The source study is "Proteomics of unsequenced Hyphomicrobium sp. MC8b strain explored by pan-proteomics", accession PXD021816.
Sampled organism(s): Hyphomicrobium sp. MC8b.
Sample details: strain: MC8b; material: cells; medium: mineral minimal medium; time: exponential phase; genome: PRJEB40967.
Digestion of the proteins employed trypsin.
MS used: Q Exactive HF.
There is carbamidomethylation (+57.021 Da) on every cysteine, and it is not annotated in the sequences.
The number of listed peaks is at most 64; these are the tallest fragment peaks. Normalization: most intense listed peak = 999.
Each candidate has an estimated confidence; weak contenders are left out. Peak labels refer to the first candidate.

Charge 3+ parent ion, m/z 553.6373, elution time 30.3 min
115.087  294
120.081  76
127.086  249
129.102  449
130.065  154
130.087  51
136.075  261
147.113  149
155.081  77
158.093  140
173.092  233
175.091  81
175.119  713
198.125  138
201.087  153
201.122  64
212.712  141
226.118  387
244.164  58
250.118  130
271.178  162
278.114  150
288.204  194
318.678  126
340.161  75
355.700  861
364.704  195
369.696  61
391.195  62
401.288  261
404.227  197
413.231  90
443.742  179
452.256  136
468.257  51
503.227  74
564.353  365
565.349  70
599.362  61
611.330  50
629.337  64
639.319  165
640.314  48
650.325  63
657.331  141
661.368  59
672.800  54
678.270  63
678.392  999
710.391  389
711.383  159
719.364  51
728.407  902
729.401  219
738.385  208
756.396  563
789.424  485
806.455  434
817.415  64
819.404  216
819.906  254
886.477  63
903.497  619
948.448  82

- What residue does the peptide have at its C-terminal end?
  Arginine, R.

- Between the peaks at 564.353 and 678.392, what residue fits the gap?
  The difference is 114.039, which corresponds to asparagine (N), residue mass 114.043.

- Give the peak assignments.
  y1 175.119
y2 288.204
y3 401.288
y4 564.353
y5 678.392
y6 806.455
y7 903.497
y7 2+ 452.256
b2 201.087
b6 657.331
b7 756.396
y1-NH3 158.093
y2-NH3 271.178
y5-NH3 661.368
y6-NH3 789.424
y7-NH3 886.477
y7-NH3 2+ 443.742
b4-NH3 468.257
b6-H2O 639.319
b6-NH3 640.314
b7-H2O 738.385
b7-H2O 2+ 369.696
a2 173.092
a6 629.337
a7 728.407
internal PQ-CO 198.125
internal PQ 226.118
internal NY-CO 250.118
internal NY 278.114
internal PQN 340.161
internal NYI 391.195
internal PQNY 503.227
immonium Y 136.075

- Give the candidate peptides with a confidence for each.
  {"EAKRDGVPQNYILR": 0.99}

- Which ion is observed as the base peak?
  m/z 678.392 is y5: the last 5 residues (NYILR), charge 1+.

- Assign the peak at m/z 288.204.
  m/z 288.204 is y2: the last 2 residues (LR), charge 1+.

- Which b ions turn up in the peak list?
  b2, b6 and b7.